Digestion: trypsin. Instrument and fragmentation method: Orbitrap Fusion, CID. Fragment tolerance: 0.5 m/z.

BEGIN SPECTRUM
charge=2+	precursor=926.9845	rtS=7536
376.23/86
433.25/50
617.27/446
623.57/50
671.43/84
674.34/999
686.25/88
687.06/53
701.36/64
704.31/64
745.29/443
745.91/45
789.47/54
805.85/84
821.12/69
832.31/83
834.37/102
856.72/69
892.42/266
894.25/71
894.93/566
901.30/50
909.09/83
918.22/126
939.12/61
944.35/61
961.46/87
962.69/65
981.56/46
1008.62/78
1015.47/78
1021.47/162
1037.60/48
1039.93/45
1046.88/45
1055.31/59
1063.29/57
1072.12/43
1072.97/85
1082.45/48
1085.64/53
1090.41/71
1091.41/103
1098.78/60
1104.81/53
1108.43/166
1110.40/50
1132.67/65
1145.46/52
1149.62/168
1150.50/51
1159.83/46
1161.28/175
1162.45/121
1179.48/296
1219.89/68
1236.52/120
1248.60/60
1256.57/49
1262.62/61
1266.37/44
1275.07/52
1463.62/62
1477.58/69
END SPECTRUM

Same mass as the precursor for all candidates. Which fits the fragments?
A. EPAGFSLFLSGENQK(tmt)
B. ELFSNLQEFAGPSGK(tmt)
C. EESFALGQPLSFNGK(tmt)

B, i.e. ELFSNLQEFAGPSGK(tmt). Matched b and y ion counts: 3 for A, 18 for B and 6 for C.

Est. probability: 99%
What each peak is: y(1) at 376.23 | y(2) at 433.25 | y(4) at 617.27 | y(5) at 674.34 | y(6) at 745.29 | y(7) at 892.42 | y(8) at 1021.47 | y(9) at 1149.62 | y(10) at 1262.62 | y(12) at 1463.62 | y(13)++ at 805.85 | b(6) at 704.31 | b(7) at 832.31 | b(8) at 961.46 | b(9) at 1108.43 | b(10) at 1179.48 | b(11) at 1236.52 | b(14) at 1477.58 | b(6)-H2O at 686.25 | b(8)-NH3 at 944.35 | b(9)-H2O at 1090.41 | b(9)-NH3 at 1091.41 | prec-H2O++ at 918.22 | y(9) isotope at 1150.50